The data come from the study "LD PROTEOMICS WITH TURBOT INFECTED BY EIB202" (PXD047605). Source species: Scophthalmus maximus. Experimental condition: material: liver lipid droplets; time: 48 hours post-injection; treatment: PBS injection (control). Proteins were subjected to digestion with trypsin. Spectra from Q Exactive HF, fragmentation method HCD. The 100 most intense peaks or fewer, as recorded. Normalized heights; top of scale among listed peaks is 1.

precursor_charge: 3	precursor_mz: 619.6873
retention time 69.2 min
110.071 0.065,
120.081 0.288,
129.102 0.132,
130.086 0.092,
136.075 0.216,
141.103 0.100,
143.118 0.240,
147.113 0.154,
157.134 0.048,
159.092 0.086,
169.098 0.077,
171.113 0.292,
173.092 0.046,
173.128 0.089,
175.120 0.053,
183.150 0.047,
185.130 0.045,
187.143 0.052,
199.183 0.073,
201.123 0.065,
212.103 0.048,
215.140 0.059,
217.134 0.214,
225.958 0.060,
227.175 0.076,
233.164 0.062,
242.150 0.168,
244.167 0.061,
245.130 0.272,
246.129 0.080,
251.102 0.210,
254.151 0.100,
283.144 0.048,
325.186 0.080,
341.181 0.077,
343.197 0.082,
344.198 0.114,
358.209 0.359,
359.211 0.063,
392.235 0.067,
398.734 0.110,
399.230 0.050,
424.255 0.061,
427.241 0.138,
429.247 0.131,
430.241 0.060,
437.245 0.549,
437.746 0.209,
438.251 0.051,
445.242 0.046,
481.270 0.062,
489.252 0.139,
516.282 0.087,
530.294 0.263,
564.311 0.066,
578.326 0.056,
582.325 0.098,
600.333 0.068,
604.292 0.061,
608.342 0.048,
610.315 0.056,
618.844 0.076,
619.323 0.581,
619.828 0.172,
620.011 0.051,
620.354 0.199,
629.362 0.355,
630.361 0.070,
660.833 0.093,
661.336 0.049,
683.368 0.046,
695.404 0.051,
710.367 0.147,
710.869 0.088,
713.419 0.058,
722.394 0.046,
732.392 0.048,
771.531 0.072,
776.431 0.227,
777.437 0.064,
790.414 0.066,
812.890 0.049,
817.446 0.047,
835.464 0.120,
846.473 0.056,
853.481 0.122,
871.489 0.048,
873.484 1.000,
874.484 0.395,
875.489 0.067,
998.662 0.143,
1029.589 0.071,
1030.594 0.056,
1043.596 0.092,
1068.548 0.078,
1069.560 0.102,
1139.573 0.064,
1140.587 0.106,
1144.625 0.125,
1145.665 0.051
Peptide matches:
1. VAATVASLTGLPFVTAPNK 99%
Modified residues: none | Formula: C85H141N21O25 | Theoretical neutral mass: 1856.0407 Da | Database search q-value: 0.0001 | Protein: Fumarate hydratase, mitochondrial (fh, A0A2U9C5M1) | Protein positions: 282-300 | Organism: Scophthalmus maximus
Peak identities: 873.48 = y8, 437.25 = y8^2+, 874.48 = y8 iso1, 358.21 = y3, 629.36 = y6, 171.11 = b2, 120.08 = imm F, 245.13 = PF internal, 530.29 = y5, 143.12 = a2, 776.43 = y7, 217.13 = PF-CO internal, 437.75 = y8^2+ iso1, 242.15 = b3, 147.11 = y1, 129.10 = y1-H2O, 429.25 = y4, 853.48 = b10-H2O, 835.46 = y17-NH3^2+, 344.20 = PFV internal, 141.10 = AP-CO internal, 582.33 = b7-H2O, 1043.60 = y10, 130.09 = y1-NH3, 173.13 = TV-CO internal, 516.28 = PFVTA internal, 343.20 = b4, 325.19 = b4-H2O, 169.10 = AP internal, 341.18 = y3-NH3, 630.36 = y6 iso1, 600.33 = b7, 875.49 = y8 iso2, 564.31 = y11-NH3^2+, 201.12 = TV internal, 777.44 = y7 iso1, 359.21 = y3 iso1, 424.26 = b5-H2O, 215.14 = LT internal, 713.42 = b8, 187.14 = LT-CO internal, 438.25 = y8^2+ iso2, 695.40 = b8-H2O, 871.49 = b10, 212.10 = PN internal, 173.09 = AT internal, 445.24 = PFVT internal